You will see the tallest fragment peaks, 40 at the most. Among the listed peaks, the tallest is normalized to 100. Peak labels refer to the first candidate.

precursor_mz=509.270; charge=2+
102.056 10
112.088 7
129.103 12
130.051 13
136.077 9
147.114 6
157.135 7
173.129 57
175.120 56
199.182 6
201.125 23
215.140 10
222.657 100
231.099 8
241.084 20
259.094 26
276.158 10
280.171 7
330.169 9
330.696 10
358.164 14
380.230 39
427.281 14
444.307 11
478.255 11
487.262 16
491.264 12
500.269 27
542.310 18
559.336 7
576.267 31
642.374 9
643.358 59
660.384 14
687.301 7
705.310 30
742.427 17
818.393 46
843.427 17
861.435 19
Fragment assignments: a1 at 102.06 | immonium R-NH3 at 112.09 | b1 at 130.05 | internal-VT-CO at 173.13 | y1 at 175.12 | internal-VT at 201.13 | a2 at 231.10 | b2-H2O at 241.08 | b2 at 259.09 | y4++ at 280.17 | a3 at 330.17 | y5++ at 330.70 | b3 at 358.16 | y6++ at 380.23 | y3-NH3 at 427.28 | y3 at 444.31 | precursor-H2O++ at 500.27 | y4-NH3 at 542.31 | y4 at 559.34 | y5-H2O at 642.37 | y5-NH3 at 643.36 | y5 at 660.38 | y6-NH3 at 742.43 | b7 at 843.43
Peptide candidates: {"[Formyl]-TEVTDLRR": "85%", "something else": "15%"}
Modifications: formylation on the N-terminus
Share of listed intensity explained: 60%
Bond coverage: 6 of 7
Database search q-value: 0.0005
Measured neutral mass: 1016.525 Da

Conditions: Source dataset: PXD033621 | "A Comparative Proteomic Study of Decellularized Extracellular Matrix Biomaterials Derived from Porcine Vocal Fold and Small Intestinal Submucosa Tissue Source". Organism(s): Sus scrofa. Conditions of this sample: material: vocal fold; treatment: decellularized. The enzyme used for digestion was trypsin. The instrument in this experiment was Orbitrap Fusion.